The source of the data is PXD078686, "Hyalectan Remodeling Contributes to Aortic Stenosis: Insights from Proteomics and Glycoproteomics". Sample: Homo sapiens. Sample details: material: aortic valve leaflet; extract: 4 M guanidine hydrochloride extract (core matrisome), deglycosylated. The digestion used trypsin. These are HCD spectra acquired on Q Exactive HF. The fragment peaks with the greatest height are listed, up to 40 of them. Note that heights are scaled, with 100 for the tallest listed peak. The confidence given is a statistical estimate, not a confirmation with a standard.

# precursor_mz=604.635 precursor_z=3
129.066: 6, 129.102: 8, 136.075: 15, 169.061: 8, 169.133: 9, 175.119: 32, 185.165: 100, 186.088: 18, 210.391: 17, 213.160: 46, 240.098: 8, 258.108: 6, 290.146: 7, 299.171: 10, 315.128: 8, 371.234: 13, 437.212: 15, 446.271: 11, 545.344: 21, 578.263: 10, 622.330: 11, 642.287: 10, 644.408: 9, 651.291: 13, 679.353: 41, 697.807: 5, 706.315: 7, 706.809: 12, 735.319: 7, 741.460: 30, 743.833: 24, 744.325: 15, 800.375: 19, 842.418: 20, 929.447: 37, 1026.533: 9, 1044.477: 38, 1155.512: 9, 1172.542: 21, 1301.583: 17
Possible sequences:
1) IVLGQEQDSYGGKFDR - 99%
PTMs: none
Elemental formula: C79H122N22O27
Calculated monoisotopic mass: 1810.8850 Da
Matched intensity: 77%
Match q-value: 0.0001
Protein match: Serum amyloid P-component (APCS, P02743)
Protein's organism: Homo sapiens
Neutral mass: 1810.883 Da
Order not shown by the fragments: I1-V2, G4-Q5, G12-K13
Labelled peaks: 136.075 is immonium Y, 175.119 is y1, 185.165 is a2, 186.088 is internal-GQ, 213.160 is b2, 240.098 is internal-QE-H2O, 258.108 is internal-QE, 290.146 is y2, 299.171 is internal-LGQ, 315.128 is internal-GQE, 437.212 is y3, 578.263 is y10-NH3 2+, 622.330 is y5, 642.287 is y11-H2O 2+, 651.291 is y11 2+, 679.353 is y6, 706.315 is y12-H2O 2+, 706.809 is y12-NH3 2+, 735.319 is y13-NH3 2+, 743.833 is y13 2+, 800.375 is y14 2+, 842.418 is y7, 929.447 is y8, 1044.477 is y9, 1155.512 is y10-NH3, 1172.542 is y10, 1301.583 is y11